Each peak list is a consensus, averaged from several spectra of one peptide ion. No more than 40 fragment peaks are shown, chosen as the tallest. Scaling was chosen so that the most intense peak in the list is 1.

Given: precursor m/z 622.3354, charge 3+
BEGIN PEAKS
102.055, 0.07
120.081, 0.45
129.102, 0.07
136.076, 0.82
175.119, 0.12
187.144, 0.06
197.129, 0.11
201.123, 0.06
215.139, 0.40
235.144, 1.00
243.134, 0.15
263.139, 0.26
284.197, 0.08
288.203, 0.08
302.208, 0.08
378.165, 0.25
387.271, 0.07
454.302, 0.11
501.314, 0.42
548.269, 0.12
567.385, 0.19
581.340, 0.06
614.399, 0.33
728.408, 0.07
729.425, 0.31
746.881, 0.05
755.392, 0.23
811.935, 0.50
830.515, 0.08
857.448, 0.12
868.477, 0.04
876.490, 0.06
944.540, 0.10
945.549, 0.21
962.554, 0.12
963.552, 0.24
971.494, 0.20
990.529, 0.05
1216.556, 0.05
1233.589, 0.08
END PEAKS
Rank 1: ELLSRFENFDINVLR [99%]
Mods: none | Calculated mass: 1863.9843 Da | Matched intensity: 50% | Protein: Pyrimidine/purine nucleotide 5'-monophosphate nucleosidase (ppnN, P0ADR8) | Location: 53-67 | Organism: Escherichia coli | Stretches of unproven order: S4-E7
Fragment assignments: 811.94 -> y13^2+ | 120.08 -> immonium F | 501.31 -> y4 | 215.14 -> a2 | 614.40 -> y5 | 729.43 -> y6 | 755.39 -> y12^2+ | 971.49 -> b8-H2O | 243.13 -> b2 | 857.45 -> b7-H2O | 175.12 -> y1 | 1233.59 -> b10-H2O | 288.20 -> y2 | 387.27 -> y3 | 728.41 -> b6-H2O | 102.06 -> a1 | 876.49 -> y7 | 581.34 -> b5-H2O | 201.12 -> int. LS | 990.53 -> y8 | 746.88 -> y12-NH3^2+ | 868.48 -> y14^2+

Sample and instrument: The specimen is from Escherichia coli. Fragmentation technique: HCD.